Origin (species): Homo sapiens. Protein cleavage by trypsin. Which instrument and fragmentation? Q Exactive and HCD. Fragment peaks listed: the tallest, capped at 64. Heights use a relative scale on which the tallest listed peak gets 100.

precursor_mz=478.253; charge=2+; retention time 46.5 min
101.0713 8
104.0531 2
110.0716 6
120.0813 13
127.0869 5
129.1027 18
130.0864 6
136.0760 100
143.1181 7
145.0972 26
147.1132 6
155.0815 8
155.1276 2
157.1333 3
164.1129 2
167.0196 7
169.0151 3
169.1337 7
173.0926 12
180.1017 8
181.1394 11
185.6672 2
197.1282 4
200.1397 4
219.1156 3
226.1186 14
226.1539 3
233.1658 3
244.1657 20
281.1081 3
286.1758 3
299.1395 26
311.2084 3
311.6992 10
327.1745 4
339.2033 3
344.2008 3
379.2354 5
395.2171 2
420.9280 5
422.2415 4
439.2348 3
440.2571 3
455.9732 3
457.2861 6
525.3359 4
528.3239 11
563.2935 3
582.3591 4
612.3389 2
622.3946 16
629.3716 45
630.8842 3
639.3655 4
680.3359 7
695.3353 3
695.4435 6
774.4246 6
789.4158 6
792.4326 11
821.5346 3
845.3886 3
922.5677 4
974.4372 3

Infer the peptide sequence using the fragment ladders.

The 2+ precursor at m/z 478.253 corresponds to a neutral mass of 954.491 Da.

In the y series, reading runs from the C-terminus and begins at water plus a proton (19.018):
y1 181.1394: +162.1216 = R(+6.02)
y2 344.2008: +163.0614 = Y
y3 457.2861: +113.0853 = L/I
y4 528.3239: +71.0378 = A
y5 629.3716: +101.0477 = T
y6 792.4326: +163.0610 = Y
From the last y ion up to MH+: 163.07 = Y

Answer: the peptide is YYTALYR[Label:13C(6)], with calculated mass 954.491 Da. The ladders do not distinguish L from I.

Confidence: secure, 99%
Annotation: 136.0760 -> Y immonium, 145.0972 -> internal-TA-28, 155.0815 -> internal-TA-18, 164.1129 -> y1-17, 173.0926 -> internal-TA, 181.1394 -> y1, 286.1758 -> internal-TAL, 299.1395 -> a2, 327.1745 -> y2-17, 344.2008 -> y2, 440.2571 -> y3-17, 457.2861 -> y3, 528.3239 -> y4, 612.3389 -> y5-17, 629.3716 -> y5, 774.4246 -> y6-18, 792.4326 -> y6